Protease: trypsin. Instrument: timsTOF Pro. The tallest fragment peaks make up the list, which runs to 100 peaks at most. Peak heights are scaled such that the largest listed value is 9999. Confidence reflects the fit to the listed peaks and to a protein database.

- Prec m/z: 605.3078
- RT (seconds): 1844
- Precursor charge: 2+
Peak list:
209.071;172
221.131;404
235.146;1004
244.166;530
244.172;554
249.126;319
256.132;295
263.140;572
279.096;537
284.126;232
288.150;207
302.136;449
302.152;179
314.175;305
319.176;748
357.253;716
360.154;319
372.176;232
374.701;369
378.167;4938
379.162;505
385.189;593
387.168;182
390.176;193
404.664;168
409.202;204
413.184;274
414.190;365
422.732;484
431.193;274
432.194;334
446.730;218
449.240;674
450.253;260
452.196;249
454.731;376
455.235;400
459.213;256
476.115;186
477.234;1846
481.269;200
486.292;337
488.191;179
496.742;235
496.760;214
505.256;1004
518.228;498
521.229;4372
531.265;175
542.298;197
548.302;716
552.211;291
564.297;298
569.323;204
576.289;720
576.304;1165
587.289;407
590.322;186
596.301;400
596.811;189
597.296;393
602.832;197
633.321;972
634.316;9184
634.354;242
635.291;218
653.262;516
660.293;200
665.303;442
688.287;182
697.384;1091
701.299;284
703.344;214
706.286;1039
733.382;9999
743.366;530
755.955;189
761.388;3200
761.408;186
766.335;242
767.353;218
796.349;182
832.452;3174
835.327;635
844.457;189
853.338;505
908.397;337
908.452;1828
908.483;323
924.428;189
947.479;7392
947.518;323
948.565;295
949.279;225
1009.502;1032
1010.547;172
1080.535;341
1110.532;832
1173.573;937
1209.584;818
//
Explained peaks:
m/z 235.146: a2
m/z 263.140: b2
m/z 279.096: YD internal
m/z 302.152: y3-NH3
m/z 319.176: y3
m/z 360.154: b3-H2O
m/z 378.167: b3
m/z 449.240: a4
m/z 477.234: b4
m/z 521.229: y5
m/z 576.304: b5
m/z 596.301: precursor-H2O 2+
m/z 634.316: y6
m/z 733.382: y7
m/z 832.452: y8
m/z 947.479: y9
m/z 1110.532: y10
Peptide matches:
1. VYDVVISDGSR [0.99]
Monoisotopic mass: 1208.6037 Da | Precursor error: -2.2 ppm | Matched intensity: 57% | Bond coverage: 7 of 10 | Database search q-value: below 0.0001 | Neutral mass: 1208.601 Da | Residues the ladder does not order: S7-D8, G9-R11